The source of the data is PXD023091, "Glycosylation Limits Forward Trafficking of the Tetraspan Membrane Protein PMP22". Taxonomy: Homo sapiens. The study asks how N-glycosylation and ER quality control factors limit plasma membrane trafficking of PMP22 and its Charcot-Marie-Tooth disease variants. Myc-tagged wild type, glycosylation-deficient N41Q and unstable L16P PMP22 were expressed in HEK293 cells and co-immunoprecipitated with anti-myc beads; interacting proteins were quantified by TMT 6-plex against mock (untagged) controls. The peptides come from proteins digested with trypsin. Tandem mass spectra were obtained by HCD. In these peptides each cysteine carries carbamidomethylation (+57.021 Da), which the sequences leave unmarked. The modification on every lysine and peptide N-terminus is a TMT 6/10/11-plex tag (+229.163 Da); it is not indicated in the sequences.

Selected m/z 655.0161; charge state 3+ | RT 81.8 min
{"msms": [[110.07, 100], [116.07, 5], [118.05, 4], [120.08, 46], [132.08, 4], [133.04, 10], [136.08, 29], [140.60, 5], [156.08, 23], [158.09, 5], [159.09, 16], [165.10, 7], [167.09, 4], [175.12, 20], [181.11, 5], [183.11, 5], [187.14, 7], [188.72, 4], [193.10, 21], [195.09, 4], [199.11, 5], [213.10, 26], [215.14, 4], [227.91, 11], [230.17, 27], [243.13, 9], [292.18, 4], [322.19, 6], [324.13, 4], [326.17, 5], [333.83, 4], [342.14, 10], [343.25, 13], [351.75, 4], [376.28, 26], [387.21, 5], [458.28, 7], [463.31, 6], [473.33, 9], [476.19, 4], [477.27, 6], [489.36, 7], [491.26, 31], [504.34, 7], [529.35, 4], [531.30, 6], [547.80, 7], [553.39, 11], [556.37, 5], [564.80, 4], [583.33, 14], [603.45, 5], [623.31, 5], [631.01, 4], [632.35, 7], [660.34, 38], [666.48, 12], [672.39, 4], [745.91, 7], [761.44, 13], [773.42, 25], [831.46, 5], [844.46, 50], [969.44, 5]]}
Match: TEAEIAHIALETLEGH
ID confidence: near certain, 99%
Modifications: only the fixed ones | Elemental formula: C83[13C]4H140N21[15N]O29 | Calculated monoisotopic mass: 1962.0261 Da | Precursor error: +0.2 ppm | Intensity explained: 51% | Bonds covered: 10 of 15 | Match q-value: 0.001 | Protein match: Flotillin-1 (FLOT1, O75955) | Location: 92-107 | Protein's organism: Homo sapiens | Termini: one end was not made by the enzyme | Order not fixed by the main ion series: T1-A3, L10-L13
Fragment assignments:
110.07  immonium H
156.08  y1
187.14  internal-TL-CO
195.09  y2-H2O
213.10  y2
215.14  internal-TL
230.17  cleaved tag
243.13  internal-EI
322.19  internal-IAH
324.13  y3-H2O
342.14  y3
491.26  b7++
531.30  b3
547.80  b8++
583.33  b9++
632.35  a4
660.34  b4
745.91  b12-H2O++
773.42  b5
844.46  b6